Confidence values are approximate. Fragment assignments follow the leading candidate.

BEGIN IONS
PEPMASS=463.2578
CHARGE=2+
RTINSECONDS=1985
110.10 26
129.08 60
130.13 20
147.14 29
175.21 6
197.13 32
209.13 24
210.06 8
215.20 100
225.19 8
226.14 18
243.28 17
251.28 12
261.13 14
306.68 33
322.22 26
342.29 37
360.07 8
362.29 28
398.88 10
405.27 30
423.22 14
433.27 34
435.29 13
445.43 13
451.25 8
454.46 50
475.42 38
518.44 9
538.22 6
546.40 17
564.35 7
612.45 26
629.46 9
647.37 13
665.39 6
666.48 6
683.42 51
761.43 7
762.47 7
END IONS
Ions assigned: immonium H 110.10, y1-H2O 129.08, y1 147.14, a2 215.20, b2-H2O 225.19, b2 243.28, y2 261.13, y5(2+) 306.68, y6(2+) 342.29, y3 362.29, y7(2+) 398.88, b4-H2O 433.27, b4 451.25, prec-H2O(2+) 454.46, y4 475.42, b5-H2O 546.40, b5 564.35, y5 612.45, b6-H2O 647.37, y6-NH3 666.48, y6 683.42, b7-H2O 761.43
Proposed peptides: {"EIAHLTNK": 0.99}
Elemental formula: C40H68N12O13; Precursor error: -2.0 ppm; Matched intensity: 70%; Backbone bonds with an ion: 7 of 7; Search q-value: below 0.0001; Order not fixed by the main ion series: none

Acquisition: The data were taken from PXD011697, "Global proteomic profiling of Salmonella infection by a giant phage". The biological source of the sample is Salmonella phage SPN3US. Sample conditions: material: cells; medium: M9CA medium with glucose. Enzyme used for proteolysis: trypsin. Note that the instrument was Orbitrap Fusion Lumos. Expect fragment mass errors of up to 0.5 m/z.